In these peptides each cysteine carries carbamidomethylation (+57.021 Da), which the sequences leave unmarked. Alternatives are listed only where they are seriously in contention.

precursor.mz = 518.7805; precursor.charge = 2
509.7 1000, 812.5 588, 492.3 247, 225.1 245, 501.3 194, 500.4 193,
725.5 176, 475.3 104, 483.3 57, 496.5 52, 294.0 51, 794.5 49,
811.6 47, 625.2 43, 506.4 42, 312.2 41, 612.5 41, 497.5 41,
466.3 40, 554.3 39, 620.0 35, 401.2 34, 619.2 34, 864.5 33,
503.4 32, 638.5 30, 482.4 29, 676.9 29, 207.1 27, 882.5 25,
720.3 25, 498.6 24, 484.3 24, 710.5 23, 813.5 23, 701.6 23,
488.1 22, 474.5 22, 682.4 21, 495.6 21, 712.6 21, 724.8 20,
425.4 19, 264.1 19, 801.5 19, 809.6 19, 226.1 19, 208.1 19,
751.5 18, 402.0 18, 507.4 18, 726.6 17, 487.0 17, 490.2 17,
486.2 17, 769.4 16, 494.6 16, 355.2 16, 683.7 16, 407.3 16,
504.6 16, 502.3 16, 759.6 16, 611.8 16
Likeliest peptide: SHSLEQSLK(+8) (confident)
Precursor mass error: +2.3 ppm
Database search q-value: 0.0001
Protein: Antitoxin MazE (mazE, P0C7B4)
Location: 9-17
Species: Staphylococcus aureus
Measured neutral mass: 1035.546 Da
Order taken from the database: S7-L8
Peak identities:
207.1: b2-H2O
225.1: b2
312.2: b3
475.3: y8++
483.3: y4
484.3: y4 isotope
509.7: p-H2O++
554.3: b5
612.5: y5
682.4: b6
725.5: y6
726.6: y6 isotope
794.5: y7-H2O
812.5: y7
813.5: y7 isotope
864.5: b8-H2O
882.5: b8

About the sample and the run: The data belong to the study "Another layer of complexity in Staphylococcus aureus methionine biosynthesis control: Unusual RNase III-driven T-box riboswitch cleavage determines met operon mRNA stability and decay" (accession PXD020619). Source organism: Staphylococcus aureus subsp. aureus str. Newman. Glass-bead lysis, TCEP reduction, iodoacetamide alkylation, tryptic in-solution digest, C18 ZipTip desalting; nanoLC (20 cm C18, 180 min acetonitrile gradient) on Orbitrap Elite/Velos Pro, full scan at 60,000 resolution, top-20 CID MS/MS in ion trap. The proteins were cleaved with trypsin. Fragmentation technique: CID. Fragment tolerance: 0.5 m/z.